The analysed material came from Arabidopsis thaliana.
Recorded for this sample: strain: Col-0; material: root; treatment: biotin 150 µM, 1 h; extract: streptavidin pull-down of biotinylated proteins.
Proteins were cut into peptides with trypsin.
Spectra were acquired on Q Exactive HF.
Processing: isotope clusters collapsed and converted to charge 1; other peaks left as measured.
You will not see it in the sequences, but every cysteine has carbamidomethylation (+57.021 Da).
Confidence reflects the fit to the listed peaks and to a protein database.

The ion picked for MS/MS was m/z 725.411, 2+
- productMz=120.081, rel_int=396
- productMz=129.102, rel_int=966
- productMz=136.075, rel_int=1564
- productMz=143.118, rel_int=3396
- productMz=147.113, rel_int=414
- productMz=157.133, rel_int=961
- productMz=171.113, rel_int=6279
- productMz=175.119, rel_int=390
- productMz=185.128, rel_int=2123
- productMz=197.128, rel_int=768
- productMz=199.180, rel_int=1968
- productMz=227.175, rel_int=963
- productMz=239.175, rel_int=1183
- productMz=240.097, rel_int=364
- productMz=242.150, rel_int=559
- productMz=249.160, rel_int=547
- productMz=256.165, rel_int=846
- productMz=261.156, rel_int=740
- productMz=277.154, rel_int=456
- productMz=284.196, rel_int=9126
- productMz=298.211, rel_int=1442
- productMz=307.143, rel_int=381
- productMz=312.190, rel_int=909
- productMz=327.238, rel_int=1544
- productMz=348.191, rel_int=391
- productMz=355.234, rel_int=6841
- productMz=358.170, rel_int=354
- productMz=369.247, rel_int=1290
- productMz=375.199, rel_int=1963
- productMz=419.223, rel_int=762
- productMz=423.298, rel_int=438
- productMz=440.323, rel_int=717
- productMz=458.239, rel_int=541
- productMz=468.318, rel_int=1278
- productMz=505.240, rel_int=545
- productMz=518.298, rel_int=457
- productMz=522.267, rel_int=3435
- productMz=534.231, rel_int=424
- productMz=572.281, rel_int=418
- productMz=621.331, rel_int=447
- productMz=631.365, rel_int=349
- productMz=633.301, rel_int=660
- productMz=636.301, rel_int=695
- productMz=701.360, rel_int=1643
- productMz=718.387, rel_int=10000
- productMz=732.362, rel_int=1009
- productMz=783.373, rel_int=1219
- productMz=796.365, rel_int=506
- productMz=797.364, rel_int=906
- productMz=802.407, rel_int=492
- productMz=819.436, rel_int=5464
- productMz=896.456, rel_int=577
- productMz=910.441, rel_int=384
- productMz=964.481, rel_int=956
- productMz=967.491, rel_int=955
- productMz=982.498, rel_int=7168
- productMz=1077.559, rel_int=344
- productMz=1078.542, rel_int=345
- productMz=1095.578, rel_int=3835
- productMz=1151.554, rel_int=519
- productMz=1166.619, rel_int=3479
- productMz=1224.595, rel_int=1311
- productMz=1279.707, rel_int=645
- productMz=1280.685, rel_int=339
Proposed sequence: AVLALYTPVFNNK (very strong, 99%)
Chemical formula: C69H108N16O18; Neutral mass: 1448.807 Da; Order not fixed by the main ion series: A1-V2
Identified fragments:
  120.08 imm(F)
  129.10 y1-H2O
  136.08 imm(Y)
  143.12 a2
  147.11 y1
  157.13 int LA-CO
  171.11 b2
  185.13 int LA
  197.13 int PV
  249.16 int LY-CO
  261.16 y2
  277.15 int LY
  284.20 b3
  298.21 int LAL
  327.24 a4
  348.19 int ALY
  355.23 b4
  358.17 y3-NH3
  375.20 y3
  440.32 a5
  458.24 int PVFN
  468.32 b5
  505.24 y4-NH3
  522.27 y4
  572.28 int PVFNN
  621.33 y5
  701.36 y6-NH3
  718.39 y6
  802.41 y7-NH3
  819.44 y7
  964.48 y8-H2O
  982.50 y8
  1095.58 y9
  1166.62 y10
  1279.71 y11